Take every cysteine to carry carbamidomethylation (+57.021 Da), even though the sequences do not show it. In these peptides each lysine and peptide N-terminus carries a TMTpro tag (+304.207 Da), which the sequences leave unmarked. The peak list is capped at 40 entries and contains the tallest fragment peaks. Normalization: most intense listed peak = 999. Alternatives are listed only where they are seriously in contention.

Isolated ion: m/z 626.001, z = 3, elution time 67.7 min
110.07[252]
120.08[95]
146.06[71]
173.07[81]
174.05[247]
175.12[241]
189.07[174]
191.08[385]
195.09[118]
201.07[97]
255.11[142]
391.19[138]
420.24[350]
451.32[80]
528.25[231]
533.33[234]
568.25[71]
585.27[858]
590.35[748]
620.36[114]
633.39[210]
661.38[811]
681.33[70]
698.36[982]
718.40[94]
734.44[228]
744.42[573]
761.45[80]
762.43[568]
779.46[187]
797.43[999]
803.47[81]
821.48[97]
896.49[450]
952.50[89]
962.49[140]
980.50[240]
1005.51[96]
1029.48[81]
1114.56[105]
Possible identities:
1) ATSVALPGWSPSENR: 0.60
Explained peaks:
y1 175.12
y5-NH3 585.27
b5 734.44
y9 1029.48

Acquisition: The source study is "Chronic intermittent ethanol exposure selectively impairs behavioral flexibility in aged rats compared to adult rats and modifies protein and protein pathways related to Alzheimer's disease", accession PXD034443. Organism: Rattus norvegicus. Sample conditions: material: hippocampus; time: aged (70 weeks old at start); tmt mix: ethanol gavage and water gavage rats; fraction: 7. The proteins were cleaved with trypsin. Mass spectrometer used: Q Exactive HF.